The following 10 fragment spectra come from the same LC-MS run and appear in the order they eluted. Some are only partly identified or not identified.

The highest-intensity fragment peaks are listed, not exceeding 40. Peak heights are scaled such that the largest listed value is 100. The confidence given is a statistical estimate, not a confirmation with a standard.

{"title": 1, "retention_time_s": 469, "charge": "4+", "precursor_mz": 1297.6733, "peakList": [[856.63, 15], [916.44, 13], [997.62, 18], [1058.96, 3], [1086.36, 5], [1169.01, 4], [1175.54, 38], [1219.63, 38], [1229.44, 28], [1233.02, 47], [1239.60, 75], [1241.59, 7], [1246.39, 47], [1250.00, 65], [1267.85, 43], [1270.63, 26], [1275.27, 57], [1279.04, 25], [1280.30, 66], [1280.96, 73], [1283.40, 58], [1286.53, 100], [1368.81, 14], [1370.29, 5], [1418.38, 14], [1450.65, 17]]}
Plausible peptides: no reliable match

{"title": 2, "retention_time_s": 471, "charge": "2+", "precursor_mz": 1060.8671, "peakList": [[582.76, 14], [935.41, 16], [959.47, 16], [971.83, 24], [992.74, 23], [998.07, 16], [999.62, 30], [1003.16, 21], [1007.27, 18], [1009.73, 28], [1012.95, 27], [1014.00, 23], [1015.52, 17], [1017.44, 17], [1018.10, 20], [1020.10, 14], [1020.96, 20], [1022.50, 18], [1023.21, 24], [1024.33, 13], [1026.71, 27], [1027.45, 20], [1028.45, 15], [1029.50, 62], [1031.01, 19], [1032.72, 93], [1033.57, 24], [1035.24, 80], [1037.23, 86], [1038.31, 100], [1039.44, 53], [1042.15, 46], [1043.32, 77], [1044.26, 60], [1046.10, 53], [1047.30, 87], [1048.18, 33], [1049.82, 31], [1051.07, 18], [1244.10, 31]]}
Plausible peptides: unknown

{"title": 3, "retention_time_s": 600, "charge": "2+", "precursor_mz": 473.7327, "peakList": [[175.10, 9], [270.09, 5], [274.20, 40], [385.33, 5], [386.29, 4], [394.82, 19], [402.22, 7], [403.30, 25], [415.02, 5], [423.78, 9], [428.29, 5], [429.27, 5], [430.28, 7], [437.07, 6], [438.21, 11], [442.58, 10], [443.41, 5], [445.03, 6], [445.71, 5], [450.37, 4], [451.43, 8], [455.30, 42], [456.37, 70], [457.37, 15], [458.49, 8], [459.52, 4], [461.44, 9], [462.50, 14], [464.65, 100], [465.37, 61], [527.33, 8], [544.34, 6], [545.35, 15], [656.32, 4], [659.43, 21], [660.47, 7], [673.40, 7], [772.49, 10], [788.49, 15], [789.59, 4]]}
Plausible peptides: unidentified

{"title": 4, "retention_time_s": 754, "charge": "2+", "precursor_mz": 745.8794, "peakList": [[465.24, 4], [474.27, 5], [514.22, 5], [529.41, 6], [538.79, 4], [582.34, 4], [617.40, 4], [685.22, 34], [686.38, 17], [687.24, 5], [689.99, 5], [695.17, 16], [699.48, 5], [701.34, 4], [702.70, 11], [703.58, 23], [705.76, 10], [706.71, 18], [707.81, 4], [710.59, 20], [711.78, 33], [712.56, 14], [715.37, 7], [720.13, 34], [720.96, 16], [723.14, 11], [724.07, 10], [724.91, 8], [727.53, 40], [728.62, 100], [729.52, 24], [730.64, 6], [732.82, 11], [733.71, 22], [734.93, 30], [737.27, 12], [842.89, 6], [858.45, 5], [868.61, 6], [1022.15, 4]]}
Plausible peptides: no reliable match

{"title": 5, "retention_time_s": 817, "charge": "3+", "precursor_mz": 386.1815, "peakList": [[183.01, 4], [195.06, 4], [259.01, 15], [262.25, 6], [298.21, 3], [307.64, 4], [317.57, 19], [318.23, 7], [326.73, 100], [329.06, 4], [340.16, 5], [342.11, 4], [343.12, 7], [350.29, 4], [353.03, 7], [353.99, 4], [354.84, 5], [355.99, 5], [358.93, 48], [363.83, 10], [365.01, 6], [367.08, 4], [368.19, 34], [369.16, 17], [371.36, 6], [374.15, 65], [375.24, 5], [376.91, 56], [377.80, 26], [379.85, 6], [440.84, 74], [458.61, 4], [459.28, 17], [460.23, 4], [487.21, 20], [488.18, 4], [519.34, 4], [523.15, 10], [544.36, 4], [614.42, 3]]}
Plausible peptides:
1. EM(ox)DIEHPAAK [0.60]
Fragment annotation: 259.01 (b2-H2O); 262.25 (y5^2+); 317.57 (b5^2+); 326.73 (y6^2+); 368.19 (y4-H2O); 374.15 (b3-H2O or y7-H2O^2+); 440.84 (y8^2+); 487.21 (b4-H2O); 488.18 (b4-H2O 13C); 523.15 (y5)

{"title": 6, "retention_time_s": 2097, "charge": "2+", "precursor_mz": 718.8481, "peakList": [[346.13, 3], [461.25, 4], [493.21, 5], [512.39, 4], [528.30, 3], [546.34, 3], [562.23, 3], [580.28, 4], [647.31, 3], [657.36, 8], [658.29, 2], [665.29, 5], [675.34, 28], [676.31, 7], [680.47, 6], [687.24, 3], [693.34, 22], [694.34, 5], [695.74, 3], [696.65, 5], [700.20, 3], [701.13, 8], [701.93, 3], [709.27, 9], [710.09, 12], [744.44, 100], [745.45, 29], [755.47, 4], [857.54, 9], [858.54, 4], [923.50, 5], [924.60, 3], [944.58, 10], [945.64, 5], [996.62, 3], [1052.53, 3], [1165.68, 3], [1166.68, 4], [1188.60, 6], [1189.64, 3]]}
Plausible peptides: no confident match

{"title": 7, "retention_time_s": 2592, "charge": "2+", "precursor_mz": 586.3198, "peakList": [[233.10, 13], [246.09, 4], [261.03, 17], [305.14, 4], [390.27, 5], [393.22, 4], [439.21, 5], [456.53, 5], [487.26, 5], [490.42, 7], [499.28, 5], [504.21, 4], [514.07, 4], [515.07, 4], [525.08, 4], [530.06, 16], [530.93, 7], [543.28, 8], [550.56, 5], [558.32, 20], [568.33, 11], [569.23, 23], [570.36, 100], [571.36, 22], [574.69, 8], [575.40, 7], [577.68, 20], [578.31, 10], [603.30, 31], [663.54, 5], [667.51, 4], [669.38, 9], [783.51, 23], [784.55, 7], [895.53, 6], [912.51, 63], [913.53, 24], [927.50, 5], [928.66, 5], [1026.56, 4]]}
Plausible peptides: no peptide assigned

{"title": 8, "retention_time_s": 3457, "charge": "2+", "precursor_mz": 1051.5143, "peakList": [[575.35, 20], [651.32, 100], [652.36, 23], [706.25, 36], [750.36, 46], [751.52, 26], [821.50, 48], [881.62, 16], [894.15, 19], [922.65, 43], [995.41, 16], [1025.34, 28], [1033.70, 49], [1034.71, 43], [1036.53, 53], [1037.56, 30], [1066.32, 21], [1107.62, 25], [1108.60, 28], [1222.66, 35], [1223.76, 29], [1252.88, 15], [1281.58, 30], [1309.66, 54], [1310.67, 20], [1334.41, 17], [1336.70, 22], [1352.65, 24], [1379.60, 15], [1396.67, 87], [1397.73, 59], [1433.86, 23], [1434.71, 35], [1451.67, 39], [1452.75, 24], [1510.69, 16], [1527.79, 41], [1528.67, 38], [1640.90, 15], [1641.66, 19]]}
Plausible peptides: unidentified

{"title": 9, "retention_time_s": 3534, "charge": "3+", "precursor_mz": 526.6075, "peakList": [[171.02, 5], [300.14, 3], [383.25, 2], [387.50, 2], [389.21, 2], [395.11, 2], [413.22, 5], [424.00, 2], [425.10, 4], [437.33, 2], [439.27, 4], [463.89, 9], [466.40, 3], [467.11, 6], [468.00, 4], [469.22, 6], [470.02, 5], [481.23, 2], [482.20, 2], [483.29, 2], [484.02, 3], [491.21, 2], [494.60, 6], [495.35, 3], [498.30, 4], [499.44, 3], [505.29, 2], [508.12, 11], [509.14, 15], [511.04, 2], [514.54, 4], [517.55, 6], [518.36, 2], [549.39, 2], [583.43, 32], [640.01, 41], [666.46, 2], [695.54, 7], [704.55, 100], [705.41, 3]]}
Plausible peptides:
1. GLELLGM(ox)LKEDSEK [0.80]
Fragment annotation: 171.02 (b2); 300.14 (b3); 463.89 (y12-H2O^3+); 583.43 (y10^2+ or b6); 640.01 (y11^2+); 704.55 (y12^2+)

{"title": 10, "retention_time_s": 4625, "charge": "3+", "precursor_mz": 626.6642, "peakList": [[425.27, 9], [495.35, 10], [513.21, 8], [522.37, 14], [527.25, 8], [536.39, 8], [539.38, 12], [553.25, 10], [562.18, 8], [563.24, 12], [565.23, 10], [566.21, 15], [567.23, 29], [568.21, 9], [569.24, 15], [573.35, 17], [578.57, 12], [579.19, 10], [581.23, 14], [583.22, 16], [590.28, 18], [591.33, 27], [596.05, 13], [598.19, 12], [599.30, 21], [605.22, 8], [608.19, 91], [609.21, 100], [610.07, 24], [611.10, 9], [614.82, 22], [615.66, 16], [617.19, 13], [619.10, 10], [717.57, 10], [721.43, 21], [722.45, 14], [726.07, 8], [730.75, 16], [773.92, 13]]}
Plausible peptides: no reliable match

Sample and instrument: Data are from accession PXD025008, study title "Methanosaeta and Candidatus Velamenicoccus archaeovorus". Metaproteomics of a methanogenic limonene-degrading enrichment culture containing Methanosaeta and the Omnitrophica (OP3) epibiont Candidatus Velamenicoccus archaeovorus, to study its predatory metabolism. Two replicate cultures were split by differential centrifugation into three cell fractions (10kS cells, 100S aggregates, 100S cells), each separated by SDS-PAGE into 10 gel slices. Digestion enzyme: trypsin. The peptide ions were fragmented by CID; the mass spectrometer was LTQ Orbitrap Velos. Fragments were measured at unit resolution, so match them within 0.5 m/z.